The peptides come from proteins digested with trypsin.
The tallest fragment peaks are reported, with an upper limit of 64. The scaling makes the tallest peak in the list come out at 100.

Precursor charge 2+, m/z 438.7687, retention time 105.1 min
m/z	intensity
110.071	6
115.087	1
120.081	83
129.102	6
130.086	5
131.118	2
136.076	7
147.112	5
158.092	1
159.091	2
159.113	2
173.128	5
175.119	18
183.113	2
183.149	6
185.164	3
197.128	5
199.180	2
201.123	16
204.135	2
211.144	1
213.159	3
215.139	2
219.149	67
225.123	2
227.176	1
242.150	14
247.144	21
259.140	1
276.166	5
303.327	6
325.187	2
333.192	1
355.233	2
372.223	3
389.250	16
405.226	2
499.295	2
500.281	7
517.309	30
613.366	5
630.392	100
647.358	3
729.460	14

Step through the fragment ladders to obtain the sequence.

The neutral mass calculated from the precursor m/z 438.7687 and charge 2+ is 875.523 Da.

We read the y series from the C-terminus, starting from water plus a proton (19.018):
y1 175.119: +156.101 = R
y2 276.166: +101.047 = T
y3 389.250: +113.084 = L/I
y4 517.309: +128.059 = Q
y5 630.392: +113.083 = L/I
y6 729.460: +99.068 = V
Intact peptide (MH+) less the final y ion: 147.07 = F

The matching peptide is FVLQLTR; 875.523 Da is its calculated mass. These steps cannot tell L from I.

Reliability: 99%
Peaks accounted for: 175.119 y1 | 276.166 y2 | 389.250 y3 | 517.309 y4 | 630.392 y5 | 729.460 y6 | 247.144 b2 | 158.092 y1-17 | 259.140 y2-17 | 372.223 y3-17 | 499.295 y4-18 | 500.281 y4-17 | 613.366 y5-17 | 219.149 a2 | 185.164 internal VL-28 | 197.128 internal LT-18 | 213.159 internal VL | 215.139 internal LT | 242.150 internal LQ | 355.233 internal LQL | 120.081 imm(F)